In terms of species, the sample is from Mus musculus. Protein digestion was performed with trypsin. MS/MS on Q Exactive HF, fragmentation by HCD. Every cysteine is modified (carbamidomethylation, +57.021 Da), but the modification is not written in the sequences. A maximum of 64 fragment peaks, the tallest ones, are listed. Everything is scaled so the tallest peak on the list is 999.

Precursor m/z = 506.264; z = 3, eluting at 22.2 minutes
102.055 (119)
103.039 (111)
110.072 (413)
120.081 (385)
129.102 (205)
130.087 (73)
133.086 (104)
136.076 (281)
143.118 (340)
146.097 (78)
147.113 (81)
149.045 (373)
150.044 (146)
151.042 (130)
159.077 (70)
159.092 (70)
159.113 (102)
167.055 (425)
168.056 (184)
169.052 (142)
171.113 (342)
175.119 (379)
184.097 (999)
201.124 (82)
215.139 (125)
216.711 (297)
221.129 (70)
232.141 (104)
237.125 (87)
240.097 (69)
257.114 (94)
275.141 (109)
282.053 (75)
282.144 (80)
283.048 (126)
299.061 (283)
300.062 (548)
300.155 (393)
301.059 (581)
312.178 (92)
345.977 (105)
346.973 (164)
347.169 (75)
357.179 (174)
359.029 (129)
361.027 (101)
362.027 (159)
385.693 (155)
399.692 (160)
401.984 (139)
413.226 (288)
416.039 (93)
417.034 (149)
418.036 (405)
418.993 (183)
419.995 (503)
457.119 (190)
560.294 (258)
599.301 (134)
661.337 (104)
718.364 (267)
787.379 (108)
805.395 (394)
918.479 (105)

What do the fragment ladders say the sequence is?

The 3+ precursor ion, m/z 506.264, has neutral mass 1515.770 Da.

y series read C-terminus first; origin at water plus a proton (19.018):
y1 175.119: +156.101 = R
y2 312.178: +137.059 = H
y3 413.226: +101.048 = T
y4 560.294: +147.068 = F
y5 661.337: +101.043 = T
y6 718.364: +57.027 = G
y7 805.395: +87.031 = S
y8 918.479: +113.084 = L/I
Taking the last y ion from MH+ leaves 598.30 = residues not identified by this step

b-ion series, N-terminus onward, starting at 1.007 (a proton):
b2 300.155: +299.148 = a gap (could be L/I + W, in either order)
b3 357.179: +57.024 = G
b5 599.301: +242.122 = a gap (could be E + L/I, or K + N, in either order)

From these steps alone: <gap 299.148>G<gap 242.122>LSGTFTHR. Each L may be isoleucine.

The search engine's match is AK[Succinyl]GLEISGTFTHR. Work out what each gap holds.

299.148 Da is AK[Succinyl], whose residues add up to 299.148.
242.122 Da is LE, whose residues add up to 242.127.
Total: 1515.768 Da calculated, 1515.770 Da from the precursor.

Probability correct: 0.99
Peak labels: 110.07 H immonium; 805.40 y7; 300.16 b2; 120.08 F immonium; 175.12 y1; 413.23 y3; 718.36 y6; 560.29 y4; 357.18 b3; 599.30 b5; 102.06 E immonium; 787.38 y7-H2O; 918.48 y8; 661.34 y5; 312.18 y2; 282.14 b2-H2O